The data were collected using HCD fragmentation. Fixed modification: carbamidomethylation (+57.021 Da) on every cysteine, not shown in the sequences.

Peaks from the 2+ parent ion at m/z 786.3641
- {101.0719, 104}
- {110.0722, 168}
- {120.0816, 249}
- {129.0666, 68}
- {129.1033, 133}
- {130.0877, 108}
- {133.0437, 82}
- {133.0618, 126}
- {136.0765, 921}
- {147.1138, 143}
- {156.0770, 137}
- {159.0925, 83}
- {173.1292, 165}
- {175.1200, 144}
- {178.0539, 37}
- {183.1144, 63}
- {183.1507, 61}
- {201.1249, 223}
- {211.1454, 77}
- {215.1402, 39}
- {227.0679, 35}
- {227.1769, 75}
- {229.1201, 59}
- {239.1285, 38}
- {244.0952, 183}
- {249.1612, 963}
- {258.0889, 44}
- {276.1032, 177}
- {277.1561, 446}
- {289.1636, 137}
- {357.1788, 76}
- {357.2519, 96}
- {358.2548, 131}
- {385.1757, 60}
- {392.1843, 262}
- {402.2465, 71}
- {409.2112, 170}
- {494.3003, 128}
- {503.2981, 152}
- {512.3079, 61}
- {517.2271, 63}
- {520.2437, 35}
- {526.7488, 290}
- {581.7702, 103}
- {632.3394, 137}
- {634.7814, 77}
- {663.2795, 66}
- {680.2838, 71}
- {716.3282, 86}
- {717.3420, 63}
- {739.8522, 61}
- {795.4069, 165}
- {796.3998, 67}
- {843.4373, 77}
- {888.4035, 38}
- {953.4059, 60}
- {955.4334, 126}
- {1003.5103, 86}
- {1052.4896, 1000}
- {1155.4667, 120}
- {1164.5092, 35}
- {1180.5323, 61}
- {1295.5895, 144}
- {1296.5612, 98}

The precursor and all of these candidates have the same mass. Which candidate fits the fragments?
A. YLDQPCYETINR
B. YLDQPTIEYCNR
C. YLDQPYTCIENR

Select A (YLDQPCYETINR).

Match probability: 0.99
Peak labels: imm Q 101.07; imm C(cam) 133.04; imm Y 136.08; y1+ 175.12; LD-CO internal 201.12; TI internal 215.14; LD internal 229.12; DQ internal 244.10; a2+ 249.16; b2+ 277.16; y2+ 289.16; LDQ internal 357.18; b3+ 392.18; y3+ 402.25; y4+ 503.30; b4+ 520.24; y8++ 526.75; y9-H2O++ 581.77; y5+ 632.34; y6+ 795.41; y7+ 955.43; y8+ 1052.49